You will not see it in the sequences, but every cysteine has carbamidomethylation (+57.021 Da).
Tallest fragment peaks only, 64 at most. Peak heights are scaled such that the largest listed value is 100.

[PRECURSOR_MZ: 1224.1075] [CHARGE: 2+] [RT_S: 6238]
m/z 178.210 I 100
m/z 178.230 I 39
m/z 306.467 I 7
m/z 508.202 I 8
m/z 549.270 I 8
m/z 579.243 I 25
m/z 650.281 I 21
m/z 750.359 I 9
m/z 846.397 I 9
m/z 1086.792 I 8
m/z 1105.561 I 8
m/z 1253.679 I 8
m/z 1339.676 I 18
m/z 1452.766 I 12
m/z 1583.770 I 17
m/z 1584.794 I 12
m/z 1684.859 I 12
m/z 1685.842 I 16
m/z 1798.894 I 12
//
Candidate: [Gln->pyro-Glu]-QPPSDAALTMLSFIK[GG]SNCTLR
Conf.: probable, 90%
Calculated mass: 2446.1985 Da
Error: +0.8 ppm
Intensity explained: 33%
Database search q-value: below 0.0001
Source protein: E3 ubiquitin-protein ligase RNF213 (RNF213, Q63HN8)
Position in protein: 1719-1739
Taxon: Homo sapiens
Precursor neutral mass: 2446.200 Da
Order taken from the database: Q1-D5, T9-M10, S12-K15, S16-R21
Labelled peaks: 508.202: b5, 579.243: b6, 650.281: b7, 750.359: y6, 846.397: b9-H2O, 1339.676: y10, 1452.766: y11, 1684.859: y13

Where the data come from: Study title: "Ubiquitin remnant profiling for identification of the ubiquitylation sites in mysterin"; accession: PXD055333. Origin (species): Homo sapiens. HEK293T lysates trypsin-digested; K-ε-GG ubiquitin remnant peptides enriched (PTMScan kit); EASY-nLC 1200 C18 120-min gradient; Orbitrap Fusion Lumos DDA, HCD 30%. The digest was prepared with trypsin. For these measurements the instrument was Orbitrap Fusion Lumos and fragmentation was done by HCD.